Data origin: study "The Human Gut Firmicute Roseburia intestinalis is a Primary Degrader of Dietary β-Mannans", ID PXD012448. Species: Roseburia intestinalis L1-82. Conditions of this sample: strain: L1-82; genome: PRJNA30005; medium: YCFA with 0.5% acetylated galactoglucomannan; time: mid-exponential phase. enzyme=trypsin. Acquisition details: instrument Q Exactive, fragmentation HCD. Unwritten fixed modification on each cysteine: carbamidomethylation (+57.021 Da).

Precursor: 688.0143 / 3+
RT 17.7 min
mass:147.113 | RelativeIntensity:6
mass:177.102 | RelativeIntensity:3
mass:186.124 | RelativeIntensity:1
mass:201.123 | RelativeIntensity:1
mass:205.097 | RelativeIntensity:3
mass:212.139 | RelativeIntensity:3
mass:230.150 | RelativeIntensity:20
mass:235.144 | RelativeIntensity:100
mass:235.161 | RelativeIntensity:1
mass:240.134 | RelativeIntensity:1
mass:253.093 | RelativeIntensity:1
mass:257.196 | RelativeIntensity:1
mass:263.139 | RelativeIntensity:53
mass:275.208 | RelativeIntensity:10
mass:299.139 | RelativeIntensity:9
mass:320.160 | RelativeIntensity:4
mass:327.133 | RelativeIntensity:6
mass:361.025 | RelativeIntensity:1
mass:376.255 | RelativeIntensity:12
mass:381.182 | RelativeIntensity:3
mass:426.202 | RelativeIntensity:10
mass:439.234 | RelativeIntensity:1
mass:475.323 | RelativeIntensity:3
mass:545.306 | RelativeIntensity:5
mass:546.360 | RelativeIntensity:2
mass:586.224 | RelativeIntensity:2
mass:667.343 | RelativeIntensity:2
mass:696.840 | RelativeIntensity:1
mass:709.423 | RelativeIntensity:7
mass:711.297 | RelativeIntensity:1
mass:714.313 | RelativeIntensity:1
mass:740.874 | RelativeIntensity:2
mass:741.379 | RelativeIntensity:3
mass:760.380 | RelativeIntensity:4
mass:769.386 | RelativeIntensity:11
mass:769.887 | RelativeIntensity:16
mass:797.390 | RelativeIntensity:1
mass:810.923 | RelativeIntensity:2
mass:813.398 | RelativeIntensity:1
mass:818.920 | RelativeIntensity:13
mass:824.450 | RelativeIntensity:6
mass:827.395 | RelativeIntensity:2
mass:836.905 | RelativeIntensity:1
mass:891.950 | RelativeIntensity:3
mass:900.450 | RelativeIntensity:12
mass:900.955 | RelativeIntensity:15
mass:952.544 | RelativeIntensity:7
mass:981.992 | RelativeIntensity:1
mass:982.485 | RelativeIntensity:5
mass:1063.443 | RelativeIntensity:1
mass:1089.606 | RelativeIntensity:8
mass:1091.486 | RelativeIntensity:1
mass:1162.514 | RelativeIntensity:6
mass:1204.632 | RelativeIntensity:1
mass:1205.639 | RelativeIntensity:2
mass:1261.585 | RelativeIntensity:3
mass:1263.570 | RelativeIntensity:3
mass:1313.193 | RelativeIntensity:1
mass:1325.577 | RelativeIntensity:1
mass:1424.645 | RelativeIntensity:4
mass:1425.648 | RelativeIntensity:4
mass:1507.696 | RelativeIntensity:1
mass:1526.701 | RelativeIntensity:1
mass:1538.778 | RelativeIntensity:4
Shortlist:
1. VYYVGFEDHKDYAVTKK (prob. 0.99)
Formula: C97H140N22O28; Monoisotopic mass: 2061.0207 Da; Precursor mass error: +0.2 ppm; Protein match: Cys/Met metabolism PLP-dependent enzyme (mccB, C7GD73); Residues: 288-304; Species: Roseburia intestinalis; Order not fixed by the main ion series: V1-Y2
Interpreted peaks:
mass:147.113 | RelativeIntensity:6 | ion:y1
mass:177.102 | RelativeIntensity:3 | ion:internal GF-CO
mass:186.124 | RelativeIntensity:1 | ion:?
mass:201.123 | RelativeIntensity:1 | ion:internal VT
mass:205.097 | RelativeIntensity:3 | ion:internal GF
mass:212.139 | RelativeIntensity:3 | ion:internal TK-H2O
mass:230.150 | RelativeIntensity:20 | ion:internal TK
mass:235.144 | RelativeIntensity:100 | ion:a2
mass:235.161 | RelativeIntensity:1 | ion:?
mass:240.134 | RelativeIntensity:1 | ion:?
mass:253.093 | RelativeIntensity:1 | ion:internal DH
mass:257.196 | RelativeIntensity:1 | ion:y2-H2O
mass:263.139 | RelativeIntensity:53 | ion:b2
mass:275.208 | RelativeIntensity:10 | ion:y2
mass:299.139 | RelativeIntensity:9 | ion:internal YY-CO
mass:320.160 | RelativeIntensity:4 | ion:internal YVG
mass:327.133 | RelativeIntensity:6 | ion:internal YY
mass:361.025 | RelativeIntensity:1 | ion:?
mass:376.255 | RelativeIntensity:12 | ion:y3
mass:381.182 | RelativeIntensity:3 | ion:?
mass:426.202 | RelativeIntensity:10 | ion:b3
mass:439.234 | RelativeIntensity:1 | ion:?
mass:475.323 | RelativeIntensity:3 | ion:y4
mass:545.306 | RelativeIntensity:5 | ion:y9²⁺
mass:546.360 | RelativeIntensity:2 | ion:y5
mass:586.224 | RelativeIntensity:2 | ion:?
mass:667.343 | RelativeIntensity:2 | ion:y11²⁺
mass:696.840 | RelativeIntensity:1 | ion:?
mass:709.423 | RelativeIntensity:7 | ion:y6
mass:711.297 | RelativeIntensity:1 | ion:?
mass:714.313 | RelativeIntensity:1 | ion:?
mass:740.874 | RelativeIntensity:2 | ion:y12²⁺
mass:741.379 | RelativeIntensity:3 | ion:?
mass:760.380 | RelativeIntensity:4 | ion:y13-H2O²⁺
mass:769.386 | RelativeIntensity:11 | ion:y13²⁺
mass:769.887 | RelativeIntensity:16 | ion:y13²⁺ M+1
mass:797.390 | RelativeIntensity:1 | ion:?
mass:810.923 | RelativeIntensity:2 | ion:?
mass:813.398 | RelativeIntensity:1 | ion:?
mass:818.920 | RelativeIntensity:13 | ion:y14²⁺
mass:824.450 | RelativeIntensity:6 | ion:y7
mass:827.395 | RelativeIntensity:2 | ion:?
mass:836.905 | RelativeIntensity:1 | ion:?
mass:891.950 | RelativeIntensity:3 | ion:?
mass:900.450 | RelativeIntensity:12 | ion:y15²⁺
mass:900.955 | RelativeIntensity:15 | ion:y15²⁺ M+1
mass:952.544 | RelativeIntensity:7 | ion:y8
mass:981.992 | RelativeIntensity:1 | ion:?
mass:982.485 | RelativeIntensity:5 | ion:?
mass:1063.443 | RelativeIntensity:1 | ion:?
mass:1089.606 | RelativeIntensity:8 | ion:y9
mass:1091.486 | RelativeIntensity:1 | ion:?
mass:1162.514 | RelativeIntensity:6 | ion:?
mass:1204.632 | RelativeIntensity:1 | ion:y10
mass:1205.639 | RelativeIntensity:2 | ion:y10 M+1
mass:1261.585 | RelativeIntensity:3 | ion:?
mass:1263.570 | RelativeIntensity:3 | ion:?
mass:1313.193 | RelativeIntensity:1 | ion:?
mass:1325.577 | RelativeIntensity:1 | ion:?
mass:1424.645 | RelativeIntensity:4 | ion:?
mass:1425.648 | RelativeIntensity:4 | ion:?
mass:1507.696 | RelativeIntensity:1 | ion:?
mass:1526.701 | RelativeIntensity:1 | ion:?
mass:1538.778 | RelativeIntensity:4 | ion:?